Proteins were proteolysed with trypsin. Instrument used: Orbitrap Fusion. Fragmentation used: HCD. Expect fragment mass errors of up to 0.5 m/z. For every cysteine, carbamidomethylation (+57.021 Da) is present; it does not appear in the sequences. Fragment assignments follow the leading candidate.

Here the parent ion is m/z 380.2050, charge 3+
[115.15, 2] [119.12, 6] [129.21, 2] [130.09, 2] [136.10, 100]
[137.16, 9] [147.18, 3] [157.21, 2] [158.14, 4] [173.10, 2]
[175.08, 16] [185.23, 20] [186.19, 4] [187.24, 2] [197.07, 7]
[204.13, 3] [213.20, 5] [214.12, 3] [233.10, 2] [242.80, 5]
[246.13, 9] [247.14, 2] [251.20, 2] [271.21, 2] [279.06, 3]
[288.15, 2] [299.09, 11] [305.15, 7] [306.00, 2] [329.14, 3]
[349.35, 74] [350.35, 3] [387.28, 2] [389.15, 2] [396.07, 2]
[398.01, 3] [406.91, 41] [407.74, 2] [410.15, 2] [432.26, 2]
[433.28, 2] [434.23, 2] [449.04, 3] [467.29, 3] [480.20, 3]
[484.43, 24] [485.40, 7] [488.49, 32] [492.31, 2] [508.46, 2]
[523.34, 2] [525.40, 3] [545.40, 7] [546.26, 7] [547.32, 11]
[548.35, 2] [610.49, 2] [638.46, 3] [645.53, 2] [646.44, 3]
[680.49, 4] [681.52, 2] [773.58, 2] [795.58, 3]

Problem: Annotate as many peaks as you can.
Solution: 175.08 = y1+, 288.15 = y2+, 387.28 = y3+, 484.43 = y4+, 242.80 = y4++, 349.35 = y6++, 406.91 = y7++, 488.49 = y8++, 158.14 = y1-NH3+, 299.09 = a2+, 136.10 = imm(Y), 485.40 = y4+ isotope

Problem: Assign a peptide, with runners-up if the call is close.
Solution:
* YYDGRPVIR | 99%

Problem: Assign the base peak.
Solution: mz=136.10; ion=imm(Y); description=the immonium ion of tyrosine

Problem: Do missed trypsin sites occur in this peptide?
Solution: There are none.